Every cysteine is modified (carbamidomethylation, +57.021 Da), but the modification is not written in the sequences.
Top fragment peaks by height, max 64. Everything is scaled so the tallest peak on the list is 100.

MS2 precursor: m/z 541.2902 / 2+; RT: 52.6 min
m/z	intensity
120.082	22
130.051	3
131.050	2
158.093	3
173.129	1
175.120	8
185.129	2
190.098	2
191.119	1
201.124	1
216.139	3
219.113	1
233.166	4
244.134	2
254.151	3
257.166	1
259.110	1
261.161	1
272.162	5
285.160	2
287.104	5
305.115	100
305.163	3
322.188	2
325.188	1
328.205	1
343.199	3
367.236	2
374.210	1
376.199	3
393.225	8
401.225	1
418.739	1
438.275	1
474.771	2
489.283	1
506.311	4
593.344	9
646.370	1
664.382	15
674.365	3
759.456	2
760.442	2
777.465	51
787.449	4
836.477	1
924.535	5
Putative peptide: (ac)-DFLASLAFR
How sure: confident, 99%
Modifications: acetylation on the N-terminus | Molecular formula: C51H76N12O14 | Monoisotopic mass: 1080.5604 Da | Precursor error: +5.0 ppm | Intensity explained: 89% | From protein: Tyrosine 3-monooxygenase (TH, P07101)
Marked peaks:
120.082	22	imm. F
130.051	3	a1
131.050	2	unassigned
158.093	3	y1-NH3
173.129	1	int(SL-CO)
175.120	8	y1
185.129	2	int(LA)
190.098	2	unassigned
191.119	1	int(AF-CO)
201.124	1	int(SL)
216.139	3	unassigned
219.113	1	int(AF)
233.166	4	int(FL-CO)
244.134	2	unassigned
254.151	3	int(LAS-H2O)
257.166	1	unassigned
259.110	1	unassigned
261.161	1	int(FL)
272.162	5	int(LAS)
285.160	2	unassigned
287.104	5	b2-H2O
305.115	100	b2
305.163	3	y2-NH3
322.188	2	y2
325.188	1	unassigned
328.205	1	unassigned
343.199	3	int(ASLA)
367.236	2	unassigned
374.210	1	unassigned
376.199	3	y3-NH3
393.225	8	y3
401.225	1	unassigned
418.739	1	unassigned
438.275	1	unassigned
474.771	2	unassigned
489.283	1	y4-NH3
506.311	4	y4
593.344	9	y5
646.370	1	y6-H2O
664.382	15	y6
674.365	3	unassigned
759.456	2	y7-H2O
760.442	2	y7-NH3
777.465	51	y7
787.449	4	unassigned
836.477	1	unassigned
924.535	5	y8

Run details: Sample species: Homo sapiens. Enzyme used for proteolysis: trypsin. Fragmentation by HCD.